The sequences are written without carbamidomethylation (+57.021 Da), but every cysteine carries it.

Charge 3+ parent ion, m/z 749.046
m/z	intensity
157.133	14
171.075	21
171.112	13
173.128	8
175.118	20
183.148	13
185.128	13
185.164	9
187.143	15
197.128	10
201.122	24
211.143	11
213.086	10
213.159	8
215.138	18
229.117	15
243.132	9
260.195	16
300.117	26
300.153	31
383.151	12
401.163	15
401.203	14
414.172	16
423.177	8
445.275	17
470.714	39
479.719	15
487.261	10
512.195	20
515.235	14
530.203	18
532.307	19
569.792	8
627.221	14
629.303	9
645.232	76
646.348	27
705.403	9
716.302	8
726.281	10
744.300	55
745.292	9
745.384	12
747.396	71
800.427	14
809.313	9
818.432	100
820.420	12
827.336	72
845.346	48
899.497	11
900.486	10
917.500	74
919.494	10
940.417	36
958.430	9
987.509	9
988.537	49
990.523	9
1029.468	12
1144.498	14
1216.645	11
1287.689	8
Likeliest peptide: (+26.02)-SGETEDVTIADLAVATNSGQIK
Confidence: probable, 85%
PTMs: an acetaldehyde adduct on the N-terminus | Theoretical neutral mass: 2244.1121 Da | Explained intensity: 78% | Backbone bonds with an ion: 18 of 21 | Precursor neutral mass: 2244.116 Da | Residues whose order the peaks leave open: S1-G2, G19-Q20, I21-K22
Marked peaks: y8 at 818.432, b6 at 645.232, y9 at 917.500, b8-H2O at 827.336, y7 at 747.396, b7 at 744.300, y10 at 988.537, b8 at 845.346, b9-H2O at 940.417, int. IAD at 300.153, y6 at 646.348, b3 at 300.117, int. VT at 201.122, b2 at 171.075, b5-H2O at 512.195, y5 at 532.307, b5 at 530.203, int. TI at 215.138, y4 at 445.275, y2 at 260.195, int. TI-CO at 187.143, b4 at 401.163, int. DL at 229.117, y8-H2O at 800.427, y8-NH3++ at 401.203, b11 at 1144.498, b6-H2O at 627.221, int. IA-CO at 157.133, int. AV at 171.112, int. IA at 185.128, b10 at 1029.468, b4-H2O at 383.151, y12 at 1216.645, y9-H2O at 899.497, int. TI-H2O at 197.128, b9 at 958.430, int. VT-CO at 173.128, a7 at 716.302, y13 at 1287.689

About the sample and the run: The proteins had been digested by trypsin. Which instrument and fragmentation? Q Exactive Plus and HCD.